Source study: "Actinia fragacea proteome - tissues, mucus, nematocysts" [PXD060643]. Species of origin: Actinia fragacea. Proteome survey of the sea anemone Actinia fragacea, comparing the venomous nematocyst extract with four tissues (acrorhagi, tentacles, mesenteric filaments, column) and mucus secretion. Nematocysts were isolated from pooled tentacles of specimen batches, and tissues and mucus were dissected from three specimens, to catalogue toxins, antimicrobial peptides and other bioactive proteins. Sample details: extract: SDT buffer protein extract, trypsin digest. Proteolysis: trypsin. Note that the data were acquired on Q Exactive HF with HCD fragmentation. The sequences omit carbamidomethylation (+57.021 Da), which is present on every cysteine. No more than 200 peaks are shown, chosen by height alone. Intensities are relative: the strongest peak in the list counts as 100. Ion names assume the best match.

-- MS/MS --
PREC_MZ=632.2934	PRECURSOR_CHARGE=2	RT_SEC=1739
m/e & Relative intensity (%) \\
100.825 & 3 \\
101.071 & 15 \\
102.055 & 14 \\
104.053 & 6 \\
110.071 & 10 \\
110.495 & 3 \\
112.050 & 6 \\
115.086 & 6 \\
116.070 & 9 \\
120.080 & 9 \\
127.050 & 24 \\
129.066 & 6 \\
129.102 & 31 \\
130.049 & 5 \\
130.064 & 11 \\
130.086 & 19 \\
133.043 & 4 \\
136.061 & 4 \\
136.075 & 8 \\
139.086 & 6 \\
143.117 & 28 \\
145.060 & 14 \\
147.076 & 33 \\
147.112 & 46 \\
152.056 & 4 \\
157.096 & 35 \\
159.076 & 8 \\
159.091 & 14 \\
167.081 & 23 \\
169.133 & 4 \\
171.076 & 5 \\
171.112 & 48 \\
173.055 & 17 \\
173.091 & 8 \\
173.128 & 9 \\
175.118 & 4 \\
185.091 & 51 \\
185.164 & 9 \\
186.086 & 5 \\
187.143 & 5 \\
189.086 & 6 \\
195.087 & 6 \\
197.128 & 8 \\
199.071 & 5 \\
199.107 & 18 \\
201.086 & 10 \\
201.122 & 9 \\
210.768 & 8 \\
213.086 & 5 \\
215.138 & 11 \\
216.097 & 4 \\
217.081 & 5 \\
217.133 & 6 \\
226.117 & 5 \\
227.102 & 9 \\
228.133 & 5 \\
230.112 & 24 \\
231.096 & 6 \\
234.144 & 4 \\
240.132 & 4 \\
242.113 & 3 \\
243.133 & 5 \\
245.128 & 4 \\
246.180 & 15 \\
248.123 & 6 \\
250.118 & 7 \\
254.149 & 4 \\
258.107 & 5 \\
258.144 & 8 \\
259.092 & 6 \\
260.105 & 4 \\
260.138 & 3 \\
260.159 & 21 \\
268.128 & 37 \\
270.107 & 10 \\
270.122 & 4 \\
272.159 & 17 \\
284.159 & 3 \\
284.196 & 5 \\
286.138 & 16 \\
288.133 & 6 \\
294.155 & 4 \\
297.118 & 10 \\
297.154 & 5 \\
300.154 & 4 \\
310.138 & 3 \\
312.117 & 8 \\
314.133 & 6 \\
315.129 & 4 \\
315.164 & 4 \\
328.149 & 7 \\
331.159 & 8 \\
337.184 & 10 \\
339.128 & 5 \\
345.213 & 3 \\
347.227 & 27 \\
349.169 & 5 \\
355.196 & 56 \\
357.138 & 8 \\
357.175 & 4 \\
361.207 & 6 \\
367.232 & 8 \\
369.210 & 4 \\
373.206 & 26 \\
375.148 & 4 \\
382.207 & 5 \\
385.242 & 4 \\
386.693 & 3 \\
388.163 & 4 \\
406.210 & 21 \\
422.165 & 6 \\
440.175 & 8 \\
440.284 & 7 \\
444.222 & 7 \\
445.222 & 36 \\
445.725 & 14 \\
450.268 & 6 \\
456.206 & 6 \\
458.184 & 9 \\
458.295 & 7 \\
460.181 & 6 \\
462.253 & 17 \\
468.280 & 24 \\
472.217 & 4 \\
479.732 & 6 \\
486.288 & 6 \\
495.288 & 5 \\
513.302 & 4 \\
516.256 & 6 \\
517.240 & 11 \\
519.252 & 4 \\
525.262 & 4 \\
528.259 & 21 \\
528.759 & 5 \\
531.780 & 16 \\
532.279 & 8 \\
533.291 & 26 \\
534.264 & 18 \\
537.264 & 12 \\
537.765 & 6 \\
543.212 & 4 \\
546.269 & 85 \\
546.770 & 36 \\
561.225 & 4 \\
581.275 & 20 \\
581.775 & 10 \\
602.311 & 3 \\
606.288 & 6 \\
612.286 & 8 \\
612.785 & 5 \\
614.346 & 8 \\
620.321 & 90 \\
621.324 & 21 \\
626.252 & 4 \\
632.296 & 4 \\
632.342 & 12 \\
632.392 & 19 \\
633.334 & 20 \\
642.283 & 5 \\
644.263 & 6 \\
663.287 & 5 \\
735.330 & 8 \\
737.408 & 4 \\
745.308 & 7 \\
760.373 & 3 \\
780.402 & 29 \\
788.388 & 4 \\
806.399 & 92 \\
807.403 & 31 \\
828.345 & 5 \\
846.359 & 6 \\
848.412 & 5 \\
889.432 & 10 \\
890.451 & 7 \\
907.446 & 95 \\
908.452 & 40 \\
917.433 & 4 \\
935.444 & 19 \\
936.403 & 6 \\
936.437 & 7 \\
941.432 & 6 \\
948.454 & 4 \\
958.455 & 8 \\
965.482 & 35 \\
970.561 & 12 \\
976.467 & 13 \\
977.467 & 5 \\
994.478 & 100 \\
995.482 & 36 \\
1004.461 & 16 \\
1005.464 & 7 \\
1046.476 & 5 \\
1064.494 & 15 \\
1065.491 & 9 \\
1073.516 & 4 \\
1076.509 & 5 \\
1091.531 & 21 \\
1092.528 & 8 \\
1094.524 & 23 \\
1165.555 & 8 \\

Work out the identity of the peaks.
- y9, 994.478
- y8, 907.446
- y7, 806.399
- y6, 620.321
- y10 2+, 546.269
- internal-PS, 185.091
- y1, 147.112
- y8 13C, 908.452
- internal-PST-H2O, 268.128
- y9 13C, 995.482
- y4-NH3, 445.222
- y10 2+ 13C, 546.770
- internal-PS-CO, 157.096
- y7 13C, 807.403
- y1-H2O, 129.102
- y3, 347.227
- y5, 533.291
- internal-PS-H2O, 167.081
- y6 13C, 621.324
- y10, 1091.531
- y1-NH3, 130.086
- y4, 462.253
- b2, 173.055
- internal-PST, 286.138
- y2, 246.180
- imm W, 159.091
- a2, 145.060
- y9-H2O, 976.467
- y10-H2O 2+, 537.264
- y8-H2O, 889.432
- b3, 270.107
- internal-TV, 201.122
- b5, 458.184
- internal-TV-CO, 173.128
- b4, 357.138
- y10 13C, 1092.528
- b5-H2O, 440.175
- internal-SA, 159.076
- internal-TW, 288.133
- b6, 644.263
- internal-ST, 189.086
- y10-H2O 2+ 13C, 537.765
- internal-WSAD, 460.181
- internal-DT, 217.081
- y9-H2O 13C, 977.467
- internal-ST-H2O, 171.076
- internal-DP, 213.086
- b4-H2O, 339.128
- internal-DT-H2O, 199.071
- internal-SADT, 375.148
- prec 2+, 632.296
- y7-H2O, 788.388
- b6-H2O, 626.252
- internal-TW-H2O, 270.122
- y10-H2O, 1073.516
- internal-PSTW, 472.217
- internal-TW-CO, 260.138
- a3, 242.113
- y6-H2O, 602.311

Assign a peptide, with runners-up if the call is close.
GDPSTWSADTVK
Probability correct: 0.99
Other candidates: none in contention

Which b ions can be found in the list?
b2, b3, b4, b5 and b6.